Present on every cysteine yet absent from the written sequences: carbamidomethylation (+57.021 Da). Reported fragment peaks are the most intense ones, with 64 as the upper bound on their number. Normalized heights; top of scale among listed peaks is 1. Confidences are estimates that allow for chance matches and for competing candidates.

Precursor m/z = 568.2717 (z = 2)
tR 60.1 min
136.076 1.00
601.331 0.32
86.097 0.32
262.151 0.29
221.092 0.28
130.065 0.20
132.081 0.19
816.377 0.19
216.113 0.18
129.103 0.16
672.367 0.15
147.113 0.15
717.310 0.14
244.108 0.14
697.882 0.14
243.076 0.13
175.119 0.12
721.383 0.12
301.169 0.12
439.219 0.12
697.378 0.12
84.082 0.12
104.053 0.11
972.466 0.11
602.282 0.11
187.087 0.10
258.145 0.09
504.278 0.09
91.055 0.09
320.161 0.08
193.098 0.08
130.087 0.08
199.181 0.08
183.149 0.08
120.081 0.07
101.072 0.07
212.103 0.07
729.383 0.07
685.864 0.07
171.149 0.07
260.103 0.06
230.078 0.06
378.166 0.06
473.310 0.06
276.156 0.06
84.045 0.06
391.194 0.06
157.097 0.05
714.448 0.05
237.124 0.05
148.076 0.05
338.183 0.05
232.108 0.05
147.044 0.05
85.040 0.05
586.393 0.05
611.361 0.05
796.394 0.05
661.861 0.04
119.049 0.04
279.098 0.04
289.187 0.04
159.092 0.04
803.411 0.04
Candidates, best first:
1. YGVVDYYEK 0.99
Chemical formula: C54H74N10O17
Neutral mass: 1134.529 Da
Fragment ions:
  136.076 Y immonium
  221.092 b2
  816.377 y6
  129.103 y1-H2O
  147.113 y1
  717.310 y5
  439.219 y3
  84.082 K-NH3 immonium
  972.466 y8
  602.282 y4
  258.145 y2-H2O
  320.161 b3
  193.098 a2
  130.087 y1-NH3
  378.166 internal VDY
  276.156 y2
  84.045 E-H2O immonium

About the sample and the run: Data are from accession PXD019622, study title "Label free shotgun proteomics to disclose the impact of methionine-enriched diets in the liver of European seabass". The sample originates from Dicentrarchus labrax. Enzymatic digestion was performed using trypsin. Tandem mass spectra were obtained on Q Exactive.